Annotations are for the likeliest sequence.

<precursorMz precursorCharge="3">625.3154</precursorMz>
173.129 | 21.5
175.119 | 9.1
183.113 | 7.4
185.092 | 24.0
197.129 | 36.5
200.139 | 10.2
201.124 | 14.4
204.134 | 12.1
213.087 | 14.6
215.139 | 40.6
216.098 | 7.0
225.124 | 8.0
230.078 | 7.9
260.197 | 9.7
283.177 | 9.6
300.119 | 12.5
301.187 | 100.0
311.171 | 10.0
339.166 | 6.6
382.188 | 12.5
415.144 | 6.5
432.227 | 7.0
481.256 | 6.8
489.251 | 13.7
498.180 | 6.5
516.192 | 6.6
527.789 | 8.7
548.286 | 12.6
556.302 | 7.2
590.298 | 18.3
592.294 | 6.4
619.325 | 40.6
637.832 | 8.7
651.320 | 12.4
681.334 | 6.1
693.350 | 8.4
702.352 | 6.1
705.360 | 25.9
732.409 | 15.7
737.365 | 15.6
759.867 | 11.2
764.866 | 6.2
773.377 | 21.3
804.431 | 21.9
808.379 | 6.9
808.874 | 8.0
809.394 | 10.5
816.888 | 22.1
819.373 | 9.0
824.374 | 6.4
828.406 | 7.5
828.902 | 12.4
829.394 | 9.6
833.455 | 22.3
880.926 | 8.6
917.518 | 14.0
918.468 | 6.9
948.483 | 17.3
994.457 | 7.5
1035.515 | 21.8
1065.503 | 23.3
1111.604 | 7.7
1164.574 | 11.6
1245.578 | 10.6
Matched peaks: 204.134: y2; 301.187: y3; 432.227: y4; 489.251: y5; 590.298: y6; 737.365: y7; 1065.503: y10; 1164.574: y11; 651.320: y12++; 773.377: y14++; 880.926: y16++; 201.124: b2; 693.350: b12++; 283.177: y3-H2O; 764.866: y14-NH3++; 828.406: y15-H2O++; 828.902: y15-NH3++; 183.113: b2-H2O; 311.171: b3-H2O; 173.129: a2; 382.188: internal PFH; 481.256: internal PFHV; 681.334: internal PFHVAE
Possible identities: {"LSQPFHVAEQFTGMPGK": "almost certain, 99%"}
Modified residues: none
Formula: C85H128N22O24S
Calculated monoisotopic mass: 1872.9193 Da
Error: +2.7 ppm
Explained intensity: 40%
Cleavages seen: 12 of 16
Residues the ladder does not order: P4-F5, A8-Q10, G16-K17

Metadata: Sample source (organism): Aquifex aeolicus. enzyme=trypsin. Acquired on Q Exactive with HCD.